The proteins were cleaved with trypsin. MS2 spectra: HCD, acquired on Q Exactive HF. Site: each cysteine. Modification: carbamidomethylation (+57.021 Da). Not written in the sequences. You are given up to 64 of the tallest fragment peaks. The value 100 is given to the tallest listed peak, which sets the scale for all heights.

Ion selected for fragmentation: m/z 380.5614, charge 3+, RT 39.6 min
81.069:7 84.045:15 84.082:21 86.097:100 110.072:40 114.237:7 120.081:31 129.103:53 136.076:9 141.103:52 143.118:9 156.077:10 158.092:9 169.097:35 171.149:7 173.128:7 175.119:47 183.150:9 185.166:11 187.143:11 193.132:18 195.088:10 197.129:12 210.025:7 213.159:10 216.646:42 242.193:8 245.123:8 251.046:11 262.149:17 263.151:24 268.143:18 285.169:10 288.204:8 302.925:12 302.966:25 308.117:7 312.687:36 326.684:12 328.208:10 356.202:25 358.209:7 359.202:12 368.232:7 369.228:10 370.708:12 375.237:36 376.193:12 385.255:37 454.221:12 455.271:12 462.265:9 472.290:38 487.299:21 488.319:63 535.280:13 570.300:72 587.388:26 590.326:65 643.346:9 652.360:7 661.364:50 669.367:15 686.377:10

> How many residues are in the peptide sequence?
A total of 10 residues.

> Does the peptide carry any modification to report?
No modifications to list.

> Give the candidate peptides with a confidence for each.
HGMKVVLISR (very strong, 99%)

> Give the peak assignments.
m/z 84.082: Imm-K-NH3
m/z 86.097: Imm-L/I
m/z 110.072: Imm-H
m/z 158.092: y1-NH3
m/z 175.119: y1
m/z 195.088: b2
m/z 245.123: y2-NH3
m/z 262.149: y2
m/z 268.143: b5-H2O++
m/z 308.117: b3-H2O
m/z 326.684: b6++
m/z 358.209: y3-NH3
m/z 375.237: y3
m/z 454.221: b4
m/z 488.319: y4
m/z 535.280: b5-H2O
m/z 587.388: y5
m/z 652.360: b6

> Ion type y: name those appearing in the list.
y1, y2, y3, y4 and y5.

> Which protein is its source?
Very-long-chain 3-oxoacyl-CoA reductase (HSD17B12, Q53GQ0), residues 73 to 82.